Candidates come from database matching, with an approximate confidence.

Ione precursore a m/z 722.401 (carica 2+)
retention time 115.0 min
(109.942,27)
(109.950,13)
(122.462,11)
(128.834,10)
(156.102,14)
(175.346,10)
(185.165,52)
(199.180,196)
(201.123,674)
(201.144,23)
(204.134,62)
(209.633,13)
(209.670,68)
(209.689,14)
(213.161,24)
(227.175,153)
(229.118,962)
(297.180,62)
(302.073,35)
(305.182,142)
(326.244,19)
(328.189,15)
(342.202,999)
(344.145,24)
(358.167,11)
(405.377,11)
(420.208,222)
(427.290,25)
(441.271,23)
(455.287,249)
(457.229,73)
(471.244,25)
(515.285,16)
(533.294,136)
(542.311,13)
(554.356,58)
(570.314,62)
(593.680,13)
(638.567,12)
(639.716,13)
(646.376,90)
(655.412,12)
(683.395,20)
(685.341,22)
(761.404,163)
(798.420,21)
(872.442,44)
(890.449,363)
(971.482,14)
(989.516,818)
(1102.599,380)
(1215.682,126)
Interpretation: DILIVEDIIDTGK (prob. 0.99)
Modifications: none
Formula: C64H110N14O23
Theoretical neutral mass: 1442.7868 Da
Bonds covered: 10 of 12
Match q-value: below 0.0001
Protein match: Hypoxanthine phosphoribosyltransferase (BSQ49_02605, A0A3S6QML7)
Order not shown by the fragments: D1-I2, G12-K13
Peaks accounted for:
(109.942,27) [?]
(109.950,13) [?]
(122.462,11) [?]
(128.834,10) [?]
(156.102,14) [?]
(175.346,10) [?]
(185.165,52) [internal IV-28]
(199.180,196) [internal IL-28]
(201.123,674) [a2]
(201.144,23) [?]
(204.134,62) [y2]
(209.633,13) [?]
(209.670,68) [?]
(209.689,14) [?]
(213.161,24) [internal IV]
(227.175,153) [internal IL]
(229.118,962) [b2]
(297.180,62) [?]
(302.073,35) [?]
(305.182,142) [y3]
(326.244,19) [internal LIV]
(328.189,15) [?]
(342.202,999) [b3]
(344.145,24) [internal VED]
(358.167,11) [?]
(405.377,11) [?]
(420.208,222) [y4]
(427.290,25) [a4]
(441.271,23) [?]
(455.287,249) [b4]
(457.229,73) [internal IVED]
(471.244,25) [internal EDII]
(515.285,16) [y5-18]
(533.294,136) [y5]
(542.311,13) [?]
(554.356,58) [b5]
(570.314,62) [?]
(593.680,13) [?]
(638.567,12) [?]
(639.716,13) [?]
(646.376,90) [y6]
(655.412,12) [?]
(683.395,20) [b6]
(685.341,22) [?]
(761.404,163) [y7]
(798.420,21) [b7]
(872.442,44) [y8-18]
(890.449,363) [y8]
(971.482,14) [?]
(989.516,818) [y9]
(1102.599,380) [y10]
(1215.682,126) [y11]

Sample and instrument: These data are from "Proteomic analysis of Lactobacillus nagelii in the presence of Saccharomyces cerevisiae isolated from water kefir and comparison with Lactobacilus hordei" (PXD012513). Cultures TCA-precipitated, acetone washed, urea lysis with glass-bead disruption, DTT reduction, chloroacetamide alkylation, trypsin digestion, C18 desalting; nanoLC C18 120 min gradient on Q Exactive HF, data-dependent HCD, label-free. Conditions of this sample: organism: Liquorilactobacillus hordei; strain: TMW 1.1822; material: whole culture cells; treatment: none (single culture); time: 10 hour; medium: water kefir medium. Enzyme used for proteolysis: trypsin. Note that the data were acquired on Q Exactive HF with HCD fragmentation.